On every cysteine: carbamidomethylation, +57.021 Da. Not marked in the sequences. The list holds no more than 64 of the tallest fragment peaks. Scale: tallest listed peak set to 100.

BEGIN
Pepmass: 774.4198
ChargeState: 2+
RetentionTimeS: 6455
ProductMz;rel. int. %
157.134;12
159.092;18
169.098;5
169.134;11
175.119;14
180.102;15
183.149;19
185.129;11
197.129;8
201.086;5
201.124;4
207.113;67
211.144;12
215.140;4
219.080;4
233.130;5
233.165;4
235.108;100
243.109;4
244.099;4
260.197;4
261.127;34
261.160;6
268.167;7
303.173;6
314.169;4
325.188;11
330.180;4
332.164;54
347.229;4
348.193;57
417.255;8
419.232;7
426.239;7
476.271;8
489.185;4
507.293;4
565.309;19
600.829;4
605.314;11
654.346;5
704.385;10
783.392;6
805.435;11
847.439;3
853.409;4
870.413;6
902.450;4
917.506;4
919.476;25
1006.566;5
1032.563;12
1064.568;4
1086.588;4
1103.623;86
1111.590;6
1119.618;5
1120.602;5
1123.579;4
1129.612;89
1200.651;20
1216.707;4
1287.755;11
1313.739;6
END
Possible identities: {"SFLAPLNTVEESLK": "99%"}
Formula: C70H114N16O23
Monoisotopic mass: 1546.8243 Da
Precursor error: +0.5 ppm
Intensity explained: 60%
Cleavages seen: 11 of 13
Measured neutral mass: 1546.825 Da
Order not fixed by the main ion series: S1-F2, L13-K14
What each peak is:
157.134,internal LA-CO
169.098,internal AP
183.149,internal PL-CO
185.129,internal LA
201.124,internal TV
207.113,a2
211.144,internal PL
233.165,internal FL-CO
235.108,b2
260.197,y2
261.160,internal FL
325.188,internal PLN
330.180,b3-H2O
347.229,y3
348.193,b3
419.232,b4
476.271,y4
565.309,y10²⁺
600.829,y11²⁺
605.314,y5
654.346,internal PLNTVE
704.385,y6
805.435,y7
902.450,y8-NH3
919.476,y8
1032.563,y9
1111.590,y10-H2O
1129.612,y10
1200.651,y11
1313.739,y12

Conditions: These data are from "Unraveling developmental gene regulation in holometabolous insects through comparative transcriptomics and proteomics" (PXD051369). Source organism: Bombyx mori. The sample: material: whole animal; time: egg, freshly laid (white); stage: egg. Proteolysis was carried out with trypsin. Instrument = Orbitrap Exploris 480; fragmentation = HCD.